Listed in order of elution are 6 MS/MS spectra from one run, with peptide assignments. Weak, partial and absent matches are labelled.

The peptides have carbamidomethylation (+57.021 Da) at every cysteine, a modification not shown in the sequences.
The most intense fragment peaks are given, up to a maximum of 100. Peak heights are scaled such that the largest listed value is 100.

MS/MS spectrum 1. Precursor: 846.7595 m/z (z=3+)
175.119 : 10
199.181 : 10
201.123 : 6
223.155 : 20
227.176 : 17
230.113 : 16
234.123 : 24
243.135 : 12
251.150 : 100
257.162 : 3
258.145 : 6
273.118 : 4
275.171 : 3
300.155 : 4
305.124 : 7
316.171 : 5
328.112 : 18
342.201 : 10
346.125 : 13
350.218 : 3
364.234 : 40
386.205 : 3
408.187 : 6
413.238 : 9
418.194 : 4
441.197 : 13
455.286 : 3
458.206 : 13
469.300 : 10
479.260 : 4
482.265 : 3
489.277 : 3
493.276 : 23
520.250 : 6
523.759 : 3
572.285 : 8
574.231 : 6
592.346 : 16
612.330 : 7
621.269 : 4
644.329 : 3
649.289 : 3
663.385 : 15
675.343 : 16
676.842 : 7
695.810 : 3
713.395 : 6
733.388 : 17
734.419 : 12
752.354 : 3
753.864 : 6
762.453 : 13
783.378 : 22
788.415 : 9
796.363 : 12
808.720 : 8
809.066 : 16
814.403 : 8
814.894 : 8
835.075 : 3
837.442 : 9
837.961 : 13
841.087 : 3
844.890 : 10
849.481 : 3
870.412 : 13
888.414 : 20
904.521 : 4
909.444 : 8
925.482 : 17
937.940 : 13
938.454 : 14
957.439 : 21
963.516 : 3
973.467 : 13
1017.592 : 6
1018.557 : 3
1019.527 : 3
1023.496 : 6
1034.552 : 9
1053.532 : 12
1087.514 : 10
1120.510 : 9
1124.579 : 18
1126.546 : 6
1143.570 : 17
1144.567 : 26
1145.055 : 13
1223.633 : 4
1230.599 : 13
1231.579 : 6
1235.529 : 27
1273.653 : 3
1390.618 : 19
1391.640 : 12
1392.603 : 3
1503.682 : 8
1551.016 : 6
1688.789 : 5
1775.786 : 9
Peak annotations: 275.171 (y2), 520.250 (y4), 649.289 (y5), 796.363 (y6), 909.444 (y7), 523.759 (y8 2+), 1143.570 (y9), 572.285 (y9 2+), 1230.599 (y10), 1390.618 (y11), 695.810 (y11 2+), 1503.682 (y12), 752.354 (y12 2+), 1688.789 (y15), 844.890 (y15 2+), 1775.786 (y16), 888.414 (y16 2+), 937.940 (y17 2+), 973.467 (y18 2+), 1087.514 (y20 2+), 251.150 (b2), 364.234 (b3), 493.276 (b4), 592.346 (b5), 663.385 (b6), 762.453 (b7), 849.481 (b8), 963.516 (b10), 482.265 (b10 2+), 1034.552 (b11), 257.162 (y2-H2O), 258.145 (y2-NH3), 1126.546 (y9-NH3), 223.155 (a2), 243.135 (int LE), 273.118 (int SGGA), 300.155 (int EVA), 342.201 (int LEV), 413.238 (int LEVA), 458.206 (int ICSP), 479.260 (int HLEV), 1144.567 (y9 13C)
Candidate sequences:
* LHLEVAVSGGAICSPHLFENMQK via the M+1 peak [0.99]
Modifications: only the fixed ones; Intensity explained: 49%

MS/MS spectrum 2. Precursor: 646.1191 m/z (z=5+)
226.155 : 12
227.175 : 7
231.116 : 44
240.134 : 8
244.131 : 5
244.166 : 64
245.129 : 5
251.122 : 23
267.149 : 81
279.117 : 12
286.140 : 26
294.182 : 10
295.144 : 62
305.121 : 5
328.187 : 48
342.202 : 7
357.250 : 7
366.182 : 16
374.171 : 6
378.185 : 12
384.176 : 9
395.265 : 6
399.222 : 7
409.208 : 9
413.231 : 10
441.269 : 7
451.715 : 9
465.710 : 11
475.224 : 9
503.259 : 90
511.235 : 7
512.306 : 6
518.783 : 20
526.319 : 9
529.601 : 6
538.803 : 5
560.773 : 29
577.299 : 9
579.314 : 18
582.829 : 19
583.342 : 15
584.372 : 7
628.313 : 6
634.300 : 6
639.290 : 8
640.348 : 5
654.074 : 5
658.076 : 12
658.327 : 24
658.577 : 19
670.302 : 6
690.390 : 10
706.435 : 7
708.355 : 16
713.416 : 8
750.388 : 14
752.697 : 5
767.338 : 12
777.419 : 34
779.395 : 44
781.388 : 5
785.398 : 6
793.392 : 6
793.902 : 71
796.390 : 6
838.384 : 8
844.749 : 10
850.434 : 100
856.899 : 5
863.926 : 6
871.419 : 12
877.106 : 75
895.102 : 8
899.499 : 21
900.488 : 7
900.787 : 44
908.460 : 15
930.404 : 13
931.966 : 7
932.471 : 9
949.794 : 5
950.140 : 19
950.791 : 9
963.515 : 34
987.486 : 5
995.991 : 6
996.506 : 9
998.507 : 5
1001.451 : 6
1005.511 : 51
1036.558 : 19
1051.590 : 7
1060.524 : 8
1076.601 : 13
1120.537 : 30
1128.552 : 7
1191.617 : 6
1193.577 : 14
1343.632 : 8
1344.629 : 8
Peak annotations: 244.166 (y2), 357.250 (y3), 584.372 (y5), 713.416 (y6), 899.499 (y7), 1036.558 (y8), 518.783 (y8 2+), 582.829 (y9 2+), 640.348 (y10 2+), 750.388 (y12 2+), 793.902 (y13 2+), 529.601 (y13 3+), 850.434 (y14 2+), 931.966 (y15 2+), 995.991 (y16 2+), 1128.552 (y18 2+), 752.697 (y18 3+), 844.749 (y20 3+), 877.106 (y21 3+), 900.787 (y22 3+), 949.794 (y23 3+), 231.116 (b2), 378.185 (b3), 226.155 (y2-H2O), 785.398 (y13-NH3 2+), 987.486 (y16-NH3 2+), 1344.629 (b11-H2O), 366.182 (int FFA), 374.171 (int PFE), 639.290 (int PFEHQ), 932.471 (y15 2+ 13C)
Candidate sequences:
* VMFFAPFEHQQYISGYDKHWELNLPK via the M+2 peak [0.45]
* VMFFAPFEHQQ[Deamidated]YISGYDKHWELNLPK via the M+1 peak [0.30]
* VMFFAPFEHQ[Deamidated]QYISGYDKHWELNLPK via the M+1 peak [0.25]
Either deamidation, or the instrument picked a heavier isotope.

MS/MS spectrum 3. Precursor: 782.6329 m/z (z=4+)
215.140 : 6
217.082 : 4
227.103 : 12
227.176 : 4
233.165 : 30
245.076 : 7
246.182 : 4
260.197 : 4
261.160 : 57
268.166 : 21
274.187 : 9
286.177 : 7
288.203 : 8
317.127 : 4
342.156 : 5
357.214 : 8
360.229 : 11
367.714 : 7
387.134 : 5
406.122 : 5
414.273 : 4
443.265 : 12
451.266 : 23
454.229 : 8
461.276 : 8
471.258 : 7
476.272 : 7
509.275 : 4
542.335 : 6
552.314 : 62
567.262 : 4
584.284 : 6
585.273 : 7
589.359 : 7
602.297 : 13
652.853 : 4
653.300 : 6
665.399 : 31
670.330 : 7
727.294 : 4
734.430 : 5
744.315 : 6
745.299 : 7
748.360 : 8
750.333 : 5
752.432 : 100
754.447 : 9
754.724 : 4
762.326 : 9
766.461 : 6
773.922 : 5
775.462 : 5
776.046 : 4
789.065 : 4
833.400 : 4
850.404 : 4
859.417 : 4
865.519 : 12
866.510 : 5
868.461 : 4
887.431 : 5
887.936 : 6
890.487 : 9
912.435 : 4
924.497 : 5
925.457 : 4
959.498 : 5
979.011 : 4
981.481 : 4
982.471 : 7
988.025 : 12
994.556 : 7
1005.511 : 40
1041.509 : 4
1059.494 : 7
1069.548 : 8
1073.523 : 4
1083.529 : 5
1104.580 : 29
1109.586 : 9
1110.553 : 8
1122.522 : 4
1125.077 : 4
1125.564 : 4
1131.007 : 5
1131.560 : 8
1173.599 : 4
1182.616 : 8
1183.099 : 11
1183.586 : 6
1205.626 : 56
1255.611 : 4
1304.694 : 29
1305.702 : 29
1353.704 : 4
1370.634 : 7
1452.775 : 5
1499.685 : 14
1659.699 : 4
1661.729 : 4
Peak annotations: 288.203 (y2), 451.266 (y3), 552.314 (y4), 665.399 (y5), 752.432 (y6), 865.519 (y7), 994.556 (y8), 1109.586 (y9), 1305.702 (y11), 1452.775 (y12), 959.498 (y17 2+), 988.025 (y18 2+), 1069.548 (y19 2+), 286.177 (b3), 357.214 (b4), 471.258 (b5), 602.297 (b6), 762.326 (b7), 1131.007 (b21 2+), 367.714 (y6-H2O 2+), 979.011 (y18-H2O 2+), 1125.077 (y20-H2O 2+), 1125.564 (y20-NH3 2+), 1173.599 (y21-H2O 2+), 268.166 (b3-H2O), 454.229 (b5-NH3), 584.284 (b6-H2O), 585.273 (b6-NH3), 744.315 (b7-H2O), 745.299 (b7-NH3), 443.265 (a5), 215.140 (int TI), 217.082 (int DE-CO), 227.103 (int PE), 245.076 (int DE), 317.127 (int ANM), 342.156 (int GHF), 387.134 (int CPE), 406.122 (int NMC)
Candidate sequences:
* ATIANMCPEYGATVGHFPVDEISLTYLR via the M+2 peak [0.99]
Modifications: only the fixed ones; Intensity explained: 47%

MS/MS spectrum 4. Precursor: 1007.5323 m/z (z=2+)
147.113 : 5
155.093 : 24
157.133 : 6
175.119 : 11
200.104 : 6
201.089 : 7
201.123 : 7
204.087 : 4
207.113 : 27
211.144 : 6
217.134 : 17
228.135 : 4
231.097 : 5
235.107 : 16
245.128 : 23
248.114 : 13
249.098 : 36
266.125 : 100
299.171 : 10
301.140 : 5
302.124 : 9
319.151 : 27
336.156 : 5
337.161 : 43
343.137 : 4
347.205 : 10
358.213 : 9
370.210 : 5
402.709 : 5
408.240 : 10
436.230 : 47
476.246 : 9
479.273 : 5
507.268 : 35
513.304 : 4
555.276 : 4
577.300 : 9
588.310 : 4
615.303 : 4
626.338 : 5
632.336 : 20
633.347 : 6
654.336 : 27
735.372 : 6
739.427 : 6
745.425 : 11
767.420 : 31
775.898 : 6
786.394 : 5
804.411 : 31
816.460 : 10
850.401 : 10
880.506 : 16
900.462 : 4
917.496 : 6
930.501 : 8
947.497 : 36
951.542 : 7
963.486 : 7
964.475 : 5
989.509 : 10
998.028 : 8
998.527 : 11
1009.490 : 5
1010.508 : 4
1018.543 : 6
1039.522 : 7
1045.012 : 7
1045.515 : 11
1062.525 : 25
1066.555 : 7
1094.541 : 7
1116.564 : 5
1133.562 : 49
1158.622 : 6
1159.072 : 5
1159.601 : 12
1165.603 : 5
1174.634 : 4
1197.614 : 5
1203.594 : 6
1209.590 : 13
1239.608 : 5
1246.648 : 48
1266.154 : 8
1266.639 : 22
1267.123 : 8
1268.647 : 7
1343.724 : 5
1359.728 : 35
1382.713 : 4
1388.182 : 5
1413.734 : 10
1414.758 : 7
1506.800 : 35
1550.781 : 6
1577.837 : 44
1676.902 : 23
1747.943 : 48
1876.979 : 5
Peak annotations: 175.119 (y1), 347.205 (y3), 476.246 (y4), 632.336 (y6), 745.425 (y7), 816.460 (y8), 947.497 (y9), 1062.525 (y10), 1133.562 (y11), 1246.648 (y12), 1359.728 (y13), 1506.800 (y14), 1577.837 (y15), 1676.902 (y16), 1747.943 (y17), 266.125 (b2), 337.161 (b3), 436.230 (b4), 507.268 (b5), 654.336 (b6), 767.420 (b7), 880.506 (b8), 951.542 (b9), 1197.614 (b11), 1268.647 (b12), 248.114 (b2-H2O), 249.098 (b2-NH3), 319.151 (b3-H2O), 479.273 (a5), 626.338 (a6), 739.427 (a7), 998.028 (precursor-H2O 2+), 998.527 (precursor-NH3 2+), 200.104 (int QA), 231.097 (int ET), 299.171 (int QAV), 370.210 (int QAVA)
Candidate sequences:
* HQAVAFLLADMAIGVETAR via the M+1 peak [0.99]
Modifications: none; Intensity explained: 63%

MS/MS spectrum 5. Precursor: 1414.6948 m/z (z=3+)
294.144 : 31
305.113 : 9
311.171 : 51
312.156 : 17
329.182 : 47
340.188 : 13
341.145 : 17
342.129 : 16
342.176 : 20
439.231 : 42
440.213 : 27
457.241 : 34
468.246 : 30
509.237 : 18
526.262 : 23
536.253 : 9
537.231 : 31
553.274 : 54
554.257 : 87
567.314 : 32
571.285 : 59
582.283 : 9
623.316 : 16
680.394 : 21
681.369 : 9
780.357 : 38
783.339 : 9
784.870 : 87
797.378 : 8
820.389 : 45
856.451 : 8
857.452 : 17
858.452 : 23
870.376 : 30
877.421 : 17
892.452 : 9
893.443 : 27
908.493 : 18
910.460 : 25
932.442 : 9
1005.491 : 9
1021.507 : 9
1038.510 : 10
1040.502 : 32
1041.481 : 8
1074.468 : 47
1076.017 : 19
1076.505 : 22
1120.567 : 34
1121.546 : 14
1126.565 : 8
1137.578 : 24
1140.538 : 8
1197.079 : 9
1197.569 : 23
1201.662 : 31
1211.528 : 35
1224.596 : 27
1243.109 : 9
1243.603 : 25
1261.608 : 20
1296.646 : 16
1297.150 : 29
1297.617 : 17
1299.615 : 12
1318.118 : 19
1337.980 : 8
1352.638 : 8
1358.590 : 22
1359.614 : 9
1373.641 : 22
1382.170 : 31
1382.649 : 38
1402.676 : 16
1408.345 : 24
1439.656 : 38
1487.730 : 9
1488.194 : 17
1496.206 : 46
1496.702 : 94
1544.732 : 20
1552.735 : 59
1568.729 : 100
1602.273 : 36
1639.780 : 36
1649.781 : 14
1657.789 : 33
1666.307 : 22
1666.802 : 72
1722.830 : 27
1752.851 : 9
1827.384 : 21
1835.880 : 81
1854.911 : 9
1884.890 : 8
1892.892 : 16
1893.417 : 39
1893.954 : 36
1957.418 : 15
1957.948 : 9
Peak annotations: 623.316 (y5), 312.156 (y5 2+), 783.339 (y6), 870.376 (y7), 1074.468 (y9), 1211.528 (y10), 1358.590 (y11), 1568.729 (y13), 784.870 (y13 2+), 1639.780 (y14), 820.389 (y14 2+), 1752.851 (y15), 1040.502 (y18 2+), 1076.017 (y19 2+), 1197.079 (y21 2+), 1318.118 (y23 2+), 1382.170 (y24 2+), 1439.656 (y25 2+), 1496.206 (y26 2+), 1552.735 (y27 2+), 1602.273 (y28 2+), 1666.307 (y29 2+), 1722.830 (y30 2+), 1835.880 (y32 2+), 1892.892 (y33 2+), 329.182 (b3), 457.241 (b4), 571.285 (b5), 797.378 (b7), 910.460 (b8), 1038.510 (b9), 1137.578 (b10), 932.442 (y16-NH3 2+), 1373.641 (y24-NH3 2+), 1657.789 (y29-NH3 2+), 1827.384 (y32-NH3 2+), 311.171 (b3-H2O), 439.231 (b4-H2O), 440.213 (b4-NH3), 553.274 (b5-H2O), 554.257 (b5-NH3), 780.357 (b7-NH3), 892.452 (b8-H2O), 893.443 (b8-NH3), 1021.507 (b9-NH3), 1120.567 (b10-NH3), 1408.345 (precursor-H2O 3+), 340.188 (int PEI), 341.145 (int NPE), 342.176 (int VQN), 468.246 (int PEIQ), 567.314 (int PEIQV), 680.394 (int PEIQVI), 1496.702 (y26 2+ 13C), 1666.802 (y29 2+ 13C)
Candidate sequences:
* QTVQNPEIQVILDQNQNQAAQQLAPLFHGFSCSFQNK via the M+1 peak [0.70]
* QTVQNPEIQ[Deamidated]VILDQNQNQAAQQLAPLFHGFSCSFQNK [0.20]
Either deamidation, or the instrument picked a heavier isotope.

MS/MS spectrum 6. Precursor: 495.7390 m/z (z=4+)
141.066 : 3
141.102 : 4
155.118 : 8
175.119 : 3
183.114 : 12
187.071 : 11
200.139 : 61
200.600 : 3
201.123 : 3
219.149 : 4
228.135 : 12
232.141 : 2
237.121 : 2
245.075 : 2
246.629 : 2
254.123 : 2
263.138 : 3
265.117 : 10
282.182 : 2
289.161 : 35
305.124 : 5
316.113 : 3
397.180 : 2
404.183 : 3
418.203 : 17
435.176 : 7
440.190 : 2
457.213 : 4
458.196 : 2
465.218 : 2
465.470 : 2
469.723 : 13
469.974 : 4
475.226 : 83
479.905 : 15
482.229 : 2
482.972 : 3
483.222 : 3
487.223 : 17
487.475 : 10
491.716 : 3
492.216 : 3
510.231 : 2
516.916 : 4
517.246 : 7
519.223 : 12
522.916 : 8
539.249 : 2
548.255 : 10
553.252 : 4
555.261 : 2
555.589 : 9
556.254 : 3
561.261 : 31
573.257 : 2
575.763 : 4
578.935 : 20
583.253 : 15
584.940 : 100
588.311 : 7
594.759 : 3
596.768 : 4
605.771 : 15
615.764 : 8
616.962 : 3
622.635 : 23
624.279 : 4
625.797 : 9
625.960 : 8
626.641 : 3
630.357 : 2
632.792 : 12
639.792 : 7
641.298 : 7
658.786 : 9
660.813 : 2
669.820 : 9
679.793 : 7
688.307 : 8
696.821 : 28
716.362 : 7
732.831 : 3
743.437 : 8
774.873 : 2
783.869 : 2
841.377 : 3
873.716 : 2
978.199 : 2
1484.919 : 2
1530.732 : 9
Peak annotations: 175.119 (y1), 232.141 (y2), 289.161 (y3), 418.203 (y4), 475.226 (y5), 588.311 (y6), 716.362 (y7), 435.176 (y8 2+), 491.716 (y9 2+), 548.255 (y10 2+), 605.771 (y11 2+), 669.820 (y12 2+), 479.905 (y13 3+), 783.869 (y14 2+), 522.916 (y14 3+), 841.377 (y15 2+), 561.261 (y15 3+), 584.940 (y16 3+), 622.635 (y17 3+), 228.135 (b2), 632.792 (b11 2+), 696.821 (b12 2+), 200.600 (y4-H2O 2+), 457.213 (y5-H2O), 458.196 (y5-NH3), 539.249 (y10-H2O 2+), 596.768 (y11-H2O 2+), 660.813 (y12-H2O 2+), 774.873 (y14-H2O 2+), 624.279 (b11-NH3 2+), 688.307 (b12-NH3 2+), 200.139 (a2), 187.071 (int AD), 245.075 (int DE), 316.113 (int ADE), 492.216 (y9 2+ 13C)
Candidate sequences:
* NLADEVKDLLDQIGEGGR, carrying a calcium ion in place of two protons (+37.947 Da) at an undetermined site [0.90]

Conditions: The sample was prepared from Psylliodes chrysocephalus. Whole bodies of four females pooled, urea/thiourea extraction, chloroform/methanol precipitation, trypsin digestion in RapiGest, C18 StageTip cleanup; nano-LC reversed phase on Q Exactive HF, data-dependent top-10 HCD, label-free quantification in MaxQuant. Conditions of this sample: material: whole body, adult females (pool of 4). Digestion was done with trypsin. Tandem mass spectra were obtained by HCD.